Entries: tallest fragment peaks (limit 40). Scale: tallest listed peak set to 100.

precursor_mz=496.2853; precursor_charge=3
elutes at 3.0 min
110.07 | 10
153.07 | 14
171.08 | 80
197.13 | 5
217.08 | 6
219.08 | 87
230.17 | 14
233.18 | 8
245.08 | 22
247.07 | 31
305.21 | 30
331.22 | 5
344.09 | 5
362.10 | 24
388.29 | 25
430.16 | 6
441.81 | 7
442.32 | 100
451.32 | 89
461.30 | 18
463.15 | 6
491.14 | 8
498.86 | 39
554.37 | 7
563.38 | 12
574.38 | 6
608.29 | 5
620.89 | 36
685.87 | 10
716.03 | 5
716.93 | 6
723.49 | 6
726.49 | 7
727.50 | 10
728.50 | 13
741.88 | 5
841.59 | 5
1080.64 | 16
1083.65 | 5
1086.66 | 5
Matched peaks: 217.08 = internal DE-CO, 219.08 = a2, 245.08 = internal DE, 247.07 = b2, 305.21 = whole tag, 344.09 = b3-H2O, 362.10 = b3, 442.32 = y2 2+, 451.32 = y1, 463.15 = a4, 491.14 = b4, 498.86 = y3 2+, 554.37 = y4-H2O 2+, 563.38 = y4 2+, 620.89 = y5 2+
Best hit: DMDELK[TMTpro]K[TMTpro]
Match probability: 99%
Chemical formula: C52[13C]14H113N11[15N]4O20S; Precursor mass error: -1.2 ppm; Bonds covered: 5 of 6; Protein's organism: Homo sapiens; Neutral mass: 1485.834 Da

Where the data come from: This sample is of Homo sapiens origin. Conditions of this sample: run type: fraction series; material: spinal cord tissue; extract: high-pH reversed-phase peptide fraction; fraction: 56. Proteins were cut into peptides with trypsin. Instrument = Orbitrap Astral; fragmentation = HCD.